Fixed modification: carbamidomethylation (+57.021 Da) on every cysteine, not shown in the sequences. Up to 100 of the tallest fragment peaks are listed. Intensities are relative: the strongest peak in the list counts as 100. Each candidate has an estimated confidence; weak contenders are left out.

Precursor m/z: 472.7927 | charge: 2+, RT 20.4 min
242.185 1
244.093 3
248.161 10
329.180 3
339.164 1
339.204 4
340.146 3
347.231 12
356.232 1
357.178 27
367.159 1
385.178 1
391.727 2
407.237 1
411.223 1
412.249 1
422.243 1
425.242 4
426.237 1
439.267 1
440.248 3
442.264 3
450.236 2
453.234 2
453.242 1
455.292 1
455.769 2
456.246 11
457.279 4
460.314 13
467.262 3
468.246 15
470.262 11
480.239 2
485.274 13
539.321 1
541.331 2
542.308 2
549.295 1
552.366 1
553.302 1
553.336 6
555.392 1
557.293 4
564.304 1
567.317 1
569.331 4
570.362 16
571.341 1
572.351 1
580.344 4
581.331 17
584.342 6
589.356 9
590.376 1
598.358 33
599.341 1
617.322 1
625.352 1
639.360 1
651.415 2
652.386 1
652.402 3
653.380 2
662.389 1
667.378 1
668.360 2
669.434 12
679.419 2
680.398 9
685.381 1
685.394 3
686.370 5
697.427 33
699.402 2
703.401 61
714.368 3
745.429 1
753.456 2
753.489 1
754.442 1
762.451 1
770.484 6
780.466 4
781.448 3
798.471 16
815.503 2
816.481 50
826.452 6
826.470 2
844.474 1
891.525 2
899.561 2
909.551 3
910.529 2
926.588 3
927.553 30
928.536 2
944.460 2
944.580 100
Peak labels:
| m/z | ion |
|---|---|
| 248.161 | y2 |
| 347.231 | y3 |
| 460.314 | y4 |
| 589.356 | y5 |
| 703.401 | y6 |
| 816.481 | y7 |
| 242.185 | b2 |
| 356.232 | b3 |
| 485.274 | b4 |
| 598.358 | b5 |
| 697.427 | b6 |
| 798.471 | b7 |
| 571.341 | y5-H2O |
| 685.394 | y6-H2O |
| 686.370 | y6-NH3 |
| 339.204 | b3-NH3 |
| 467.262 | b4-H2O |
| 468.246 | b4-NH3 |
| 580.344 | b5-H2O |
| 581.331 | b5-NH3 |
| 679.419 | b6-H2O |
| 680.398 | b6-NH3 |
| 780.466 | b7-H2O |
| 781.448 | b7-NH3 |
| 457.279 | a4 |
| 570.362 | a5 |
| 669.434 | a6 |
| 770.484 | a7 |
| 944.580 | prec |
| 244.093 | int. NE |
| 357.178 | int. LNE |
| 456.246 | int. NEIV |
| 470.262 | int. LNEI |
Proposed peptides:
1. KLNEIVTK, very high
PTMs: none
Formula: C42H77N11O13
Calculated monoisotopic mass: 943.5702 Da
Precursor mass error: +0.7 ppm
Explained intensity: 76%
Cleavages seen: 7 of 7
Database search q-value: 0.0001
Neutral mass: 943.571 Da

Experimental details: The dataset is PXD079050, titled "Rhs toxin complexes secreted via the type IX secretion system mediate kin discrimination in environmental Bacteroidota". The sample analysed here came from Chryseobacterium nematophagum. The sample: material: culture supernatant (secreted proteins); time: overnight culture; extract: TCA precipitation. Enzyme used for proteolysis: trypsin. Tandem mass spectra were obtained on timsTOF HT.